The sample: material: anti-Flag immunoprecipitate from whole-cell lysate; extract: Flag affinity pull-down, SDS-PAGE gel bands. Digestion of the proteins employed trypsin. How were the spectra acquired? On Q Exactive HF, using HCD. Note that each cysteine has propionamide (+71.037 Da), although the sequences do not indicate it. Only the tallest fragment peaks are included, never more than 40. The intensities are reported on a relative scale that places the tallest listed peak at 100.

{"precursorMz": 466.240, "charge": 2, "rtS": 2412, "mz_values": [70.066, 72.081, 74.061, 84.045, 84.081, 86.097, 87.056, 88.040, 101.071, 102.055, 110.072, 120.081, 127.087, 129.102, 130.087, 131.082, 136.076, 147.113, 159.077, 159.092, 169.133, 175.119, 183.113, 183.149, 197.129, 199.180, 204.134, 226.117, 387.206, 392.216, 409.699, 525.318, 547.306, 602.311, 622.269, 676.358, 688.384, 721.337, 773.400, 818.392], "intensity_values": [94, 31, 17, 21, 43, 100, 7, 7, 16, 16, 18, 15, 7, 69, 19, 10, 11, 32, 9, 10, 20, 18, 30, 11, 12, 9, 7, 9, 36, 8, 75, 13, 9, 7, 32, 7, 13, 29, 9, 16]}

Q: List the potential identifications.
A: LPVDDSTGK, secure, 99%

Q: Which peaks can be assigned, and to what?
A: immonium L/I (86.097), immonium P (70.066), y8^2+ (409.699), y1-H2O (129.102), immonium K-NH3 (84.081), y1 (147.113), y6 (622.269), immonium V (72.081), y7 (721.337), int. PV-CO (169.133), y1-NH3 (130.087), immonium T (74.061), y8 (818.392), int. PV (197.129), a2 (183.149), int. TG-CO (131.082), int. TG (159.077), y4 (392.216), y2 (204.134), immonium D (88.040)

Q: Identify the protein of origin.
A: Kanadaptin (SLC4A1AP, Q9BWU0), residues 349 to 357.

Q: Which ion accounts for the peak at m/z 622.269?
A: The peak at m/z 622.269 belongs to y6, i.e. the last 6 residues (DDSTGK), charge 1+.